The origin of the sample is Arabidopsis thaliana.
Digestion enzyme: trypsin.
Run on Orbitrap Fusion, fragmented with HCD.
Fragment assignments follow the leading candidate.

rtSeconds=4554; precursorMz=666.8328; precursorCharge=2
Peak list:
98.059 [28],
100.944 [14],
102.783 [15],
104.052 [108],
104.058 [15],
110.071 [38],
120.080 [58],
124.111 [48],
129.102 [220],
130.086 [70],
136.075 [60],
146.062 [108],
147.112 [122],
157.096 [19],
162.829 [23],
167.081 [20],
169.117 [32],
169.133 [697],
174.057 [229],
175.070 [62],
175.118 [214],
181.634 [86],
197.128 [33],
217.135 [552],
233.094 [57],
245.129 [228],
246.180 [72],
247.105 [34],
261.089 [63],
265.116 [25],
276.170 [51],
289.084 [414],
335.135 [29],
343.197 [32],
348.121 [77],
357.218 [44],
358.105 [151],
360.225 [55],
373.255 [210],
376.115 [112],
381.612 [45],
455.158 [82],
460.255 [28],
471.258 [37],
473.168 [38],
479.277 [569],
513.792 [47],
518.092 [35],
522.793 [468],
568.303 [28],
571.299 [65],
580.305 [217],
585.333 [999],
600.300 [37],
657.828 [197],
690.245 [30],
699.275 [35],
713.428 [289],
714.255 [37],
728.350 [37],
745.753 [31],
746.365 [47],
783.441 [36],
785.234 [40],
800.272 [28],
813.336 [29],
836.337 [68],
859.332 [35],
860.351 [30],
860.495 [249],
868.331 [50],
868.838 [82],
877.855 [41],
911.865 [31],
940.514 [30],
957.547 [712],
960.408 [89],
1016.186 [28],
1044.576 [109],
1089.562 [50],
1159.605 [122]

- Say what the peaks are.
  175.12 -> y1 +R | 373.26 -> y3 +VV | 585.33 -> y5 +PD | 713.43 -> y6 +K | 357.22 -> y6^2 | 860.50 -> y7 +F | 957.55 -> y8 +P | 479.28 -> y8^2 | 1044.58 -> y9 +S | 522.79 -> y9^2 | 1159.61 -> y10 +D | 580.31 -> y10^2 | 174.06 -> b1 +(+42.01)-M | 289.08 -> b2 +D | 376.12 -> b3 +S | 473.17 -> b4 +P | 960.41 -> b8 | 471.26 -> y4-NH3 | 568.30 -> y5-NH3 | 940.51 -> y8-NH3 | 513.79 -> y9-H2O^2 | 571.30 -> y10-H2O^2 | 358.11 -> b3-H2O | 455.16 -> b4-H2O | 146.06 -> a1 | 261.09 -> a2 | 348.12 -> a3 | 657.83 -> precursor-H2O^2 | 245.13 -> internal PF | 276.17 -> internal FK | 460.26 -> internal SPFK | 104.05 -> imm(M) | 120.08 -> imm(F)

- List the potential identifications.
  (+42.01)-MDSPFKPDVVR [99%]

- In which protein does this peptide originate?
  Peroxisomal 2,4-dienoyl-CoA reductase [(3E)-enoyl-CoA-producing] (At3g12800, Q9LTV6), residues 1 to 11.